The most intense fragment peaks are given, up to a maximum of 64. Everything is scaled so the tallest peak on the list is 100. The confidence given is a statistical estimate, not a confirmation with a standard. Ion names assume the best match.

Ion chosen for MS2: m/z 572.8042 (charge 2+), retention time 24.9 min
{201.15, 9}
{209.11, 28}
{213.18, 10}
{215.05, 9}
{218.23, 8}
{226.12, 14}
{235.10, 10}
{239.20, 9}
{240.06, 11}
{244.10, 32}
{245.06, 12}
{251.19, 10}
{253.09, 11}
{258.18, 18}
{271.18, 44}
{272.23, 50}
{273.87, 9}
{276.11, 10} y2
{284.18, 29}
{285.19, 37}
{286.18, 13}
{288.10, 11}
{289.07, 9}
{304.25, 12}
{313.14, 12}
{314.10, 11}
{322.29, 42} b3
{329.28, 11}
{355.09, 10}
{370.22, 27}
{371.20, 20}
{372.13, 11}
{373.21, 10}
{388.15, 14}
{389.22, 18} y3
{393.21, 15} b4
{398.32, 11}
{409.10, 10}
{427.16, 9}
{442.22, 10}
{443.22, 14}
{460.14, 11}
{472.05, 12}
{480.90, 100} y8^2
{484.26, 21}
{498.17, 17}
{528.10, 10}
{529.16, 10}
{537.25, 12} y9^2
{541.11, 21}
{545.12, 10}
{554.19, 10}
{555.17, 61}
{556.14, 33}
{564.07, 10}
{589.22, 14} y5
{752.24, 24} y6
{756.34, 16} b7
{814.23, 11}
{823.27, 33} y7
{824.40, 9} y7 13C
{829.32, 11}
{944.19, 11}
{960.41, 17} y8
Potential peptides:
#1 AIHAYAELEK [confident]
Molecular formula: C52H81N13O16
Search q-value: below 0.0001
Protein: Penicillin-binding protein H (pbpH, Q796K8)
Neutral mass: 1143.594 Da
Residues the ladder does not order: A6-E7, E9-K10

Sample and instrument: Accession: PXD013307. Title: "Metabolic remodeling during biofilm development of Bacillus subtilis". Taxon: Bacillus subtilis subsp. subtilis NCIB 3610 = ATCC 6051 = DSM 10. Sample details: strain: NCIB 3610; material: pellicle biofilm cells; time: 32 h. The peptides come from proteins digested with trypsin. Acquired with HCD fragmentation. Fragments were measured at unit resolution, so match them within 0.5 m/z.